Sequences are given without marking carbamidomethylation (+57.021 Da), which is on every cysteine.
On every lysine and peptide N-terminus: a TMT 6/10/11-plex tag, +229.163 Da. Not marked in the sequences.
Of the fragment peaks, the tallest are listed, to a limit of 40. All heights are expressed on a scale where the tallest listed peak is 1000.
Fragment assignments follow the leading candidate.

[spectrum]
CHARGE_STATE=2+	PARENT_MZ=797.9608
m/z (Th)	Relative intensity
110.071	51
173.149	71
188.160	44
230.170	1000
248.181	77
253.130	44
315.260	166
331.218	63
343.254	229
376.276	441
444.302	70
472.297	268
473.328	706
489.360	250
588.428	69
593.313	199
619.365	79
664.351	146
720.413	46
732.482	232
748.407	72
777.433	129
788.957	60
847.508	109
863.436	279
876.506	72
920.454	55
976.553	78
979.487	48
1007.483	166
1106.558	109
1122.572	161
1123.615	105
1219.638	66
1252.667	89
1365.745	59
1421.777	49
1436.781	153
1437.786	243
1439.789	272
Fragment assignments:
376.276	y(1)
489.360	y(2)
588.428	y(3)
732.482	y(5)
847.508	y(6)
976.553	y(7)
1123.615	y(8)
1252.667	y(9)
343.254	b(1)
472.297	b(2)
619.365	b(3)
748.407	b(4)
863.436	b(5)
920.454	b(6)
1007.483	b(7)
1106.558	b(8)
1219.638	b(9)
315.260	a(1)
444.302	a(2)
720.413	a(4)
979.487	a(7)
788.957	precursor-H2O^2
230.170	cleaved tag
Suggested sequence: LEFEDGSVLK
Probability: 0.99
Elemental formula: C67[13C]8H121N13[15N]2O22 | Monoisotopic mass: 1593.9020 Da | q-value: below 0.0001 | Observed mass: 1593.907 Da | Residues whose order the peaks leave open: none

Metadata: The sample was sourced from Rattus norvegicus. Recorded for this sample: strain: INS-1E; material: cell lysate; medium: Krebs-Ringer bicarbonate HEPES buffer; multiplexed conditions: high glucose 16.7 mM and low glucose 2.5 mM at 5, 30 and 60 min. The digest was prepared with trypsin. These spectra were measured on LTQ Orbitrap Elite.